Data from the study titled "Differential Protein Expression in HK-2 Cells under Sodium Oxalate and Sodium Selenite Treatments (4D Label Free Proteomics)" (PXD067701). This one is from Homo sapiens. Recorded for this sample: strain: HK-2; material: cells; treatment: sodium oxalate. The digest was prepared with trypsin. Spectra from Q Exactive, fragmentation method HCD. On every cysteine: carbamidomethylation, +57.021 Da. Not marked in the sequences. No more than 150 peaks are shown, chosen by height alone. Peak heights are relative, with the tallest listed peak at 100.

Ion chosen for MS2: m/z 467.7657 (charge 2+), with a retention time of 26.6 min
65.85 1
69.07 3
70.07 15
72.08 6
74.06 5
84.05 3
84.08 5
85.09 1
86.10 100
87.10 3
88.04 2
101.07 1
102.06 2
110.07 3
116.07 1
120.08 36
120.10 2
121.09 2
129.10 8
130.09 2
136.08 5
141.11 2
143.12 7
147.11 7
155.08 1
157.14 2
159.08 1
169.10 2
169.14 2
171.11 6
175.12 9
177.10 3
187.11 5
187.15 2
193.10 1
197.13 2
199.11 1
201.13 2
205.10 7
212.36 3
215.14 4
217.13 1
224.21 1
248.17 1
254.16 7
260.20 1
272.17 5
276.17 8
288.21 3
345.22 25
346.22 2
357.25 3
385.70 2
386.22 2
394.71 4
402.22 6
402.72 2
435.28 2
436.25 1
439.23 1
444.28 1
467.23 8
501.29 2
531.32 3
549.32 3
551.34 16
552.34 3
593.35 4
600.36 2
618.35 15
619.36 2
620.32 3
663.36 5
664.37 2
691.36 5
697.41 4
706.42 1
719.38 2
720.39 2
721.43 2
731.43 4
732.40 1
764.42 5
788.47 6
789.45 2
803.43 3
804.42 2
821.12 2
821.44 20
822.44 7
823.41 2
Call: IGTNNFLR
ID confidence: secure, 99%
Other candidates: none
PTMs: none
Formula: C41H67N13O12
Calculated mass: 933.5032 Da
Explained intensity: 48%
Backbone bonds with an ion: 7 of 7
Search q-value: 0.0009
Residues the ladder does not order: none
Peak labels: 86.10 is imm(L/I), 120.08 is imm(F), 821.44 is y(7), 175.12 is y(1), 254.16 is b(3)-H2O, 143.12 is a(2), 402.22 is y(7)-H2O^2+, 171.11 is b(2), 663.36 is y(5), 272.17 is b(3), 764.42 is y(6), 74.06 is imm(T), 87.10 is imm(L/I) M+1, 803.43 is y(7)-H2O, 549.32 is y(4), 288.21 is y(2), 435.28 is y(3), 804.42 is y(7)-NH3, 121.09 is imm(F) M+1, 402.72 is y(7)-NH3^2+, 159.08 is internal GT